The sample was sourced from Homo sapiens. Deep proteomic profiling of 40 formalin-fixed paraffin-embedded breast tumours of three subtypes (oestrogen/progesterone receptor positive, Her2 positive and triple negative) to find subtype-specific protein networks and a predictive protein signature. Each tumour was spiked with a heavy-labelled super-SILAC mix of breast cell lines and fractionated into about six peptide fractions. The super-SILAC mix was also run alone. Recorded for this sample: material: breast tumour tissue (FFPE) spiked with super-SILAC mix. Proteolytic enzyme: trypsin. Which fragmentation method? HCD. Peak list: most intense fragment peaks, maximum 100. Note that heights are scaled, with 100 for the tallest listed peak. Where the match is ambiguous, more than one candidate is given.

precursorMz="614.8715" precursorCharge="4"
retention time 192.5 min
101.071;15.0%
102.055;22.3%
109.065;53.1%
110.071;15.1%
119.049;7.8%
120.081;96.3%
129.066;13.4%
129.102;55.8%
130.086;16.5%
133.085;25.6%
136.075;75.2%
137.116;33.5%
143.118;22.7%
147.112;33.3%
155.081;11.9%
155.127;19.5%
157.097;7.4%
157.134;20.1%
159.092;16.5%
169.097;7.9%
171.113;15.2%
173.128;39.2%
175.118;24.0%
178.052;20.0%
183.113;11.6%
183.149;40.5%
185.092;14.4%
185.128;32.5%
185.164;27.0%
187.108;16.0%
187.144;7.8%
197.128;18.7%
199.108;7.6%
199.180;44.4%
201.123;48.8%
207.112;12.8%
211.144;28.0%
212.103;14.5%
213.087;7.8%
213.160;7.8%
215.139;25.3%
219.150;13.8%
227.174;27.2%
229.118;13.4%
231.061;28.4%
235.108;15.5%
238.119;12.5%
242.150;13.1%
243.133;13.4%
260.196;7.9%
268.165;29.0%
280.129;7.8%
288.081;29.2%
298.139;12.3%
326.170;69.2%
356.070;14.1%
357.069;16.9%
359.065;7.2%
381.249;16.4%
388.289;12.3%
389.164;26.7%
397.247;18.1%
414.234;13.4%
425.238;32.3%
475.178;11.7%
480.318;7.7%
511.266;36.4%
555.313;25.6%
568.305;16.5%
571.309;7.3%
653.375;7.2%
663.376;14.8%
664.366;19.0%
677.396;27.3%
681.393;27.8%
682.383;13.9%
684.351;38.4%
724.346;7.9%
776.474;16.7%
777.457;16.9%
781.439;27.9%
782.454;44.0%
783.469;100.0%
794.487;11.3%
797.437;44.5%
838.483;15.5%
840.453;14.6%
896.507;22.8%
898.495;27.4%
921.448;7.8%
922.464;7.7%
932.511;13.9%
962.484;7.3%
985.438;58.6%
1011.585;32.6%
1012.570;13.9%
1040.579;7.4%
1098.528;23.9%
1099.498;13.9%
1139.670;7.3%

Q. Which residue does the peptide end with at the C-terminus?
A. Residue: lysine (K).

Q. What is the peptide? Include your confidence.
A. VTVNPGLLVPLDVKLDPAVQQLK - 99%

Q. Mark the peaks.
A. y1 +K 147.112, y2 +L 260.196, y7 783.469, y8 +D 898.495, y9 +L 1011.585, y10 +K 1139.670, y12^2 +DV 677.396, y14^2 +PL 782.454, b2 +VT 201.123, b4 +VN 414.234, b6 +PG 568.305, b7 +L 681.393, b8 +L 794.487, y1-H2O 129.102, y1-NH3 130.086, b2-H2O 183.113, b7-H2O 663.376, b7-NH3 664.366, b8-H2O 776.474, b8-NH3 777.457, a2 173.128, internal-PGL 268.165, internal-PLD 326.170, internal-PGLL 381.249, internal-VPLD 425.238, internal-PGLLV 480.318, Imm-Q 101.071

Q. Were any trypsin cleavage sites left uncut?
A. Number missed: 1, directly after K14.

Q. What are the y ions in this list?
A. y1, y2, y7, y8, y9, y10, y12 and y14.

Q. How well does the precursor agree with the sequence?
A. Theoretical m/z = 614.8676, thus error = +6.3 ppm.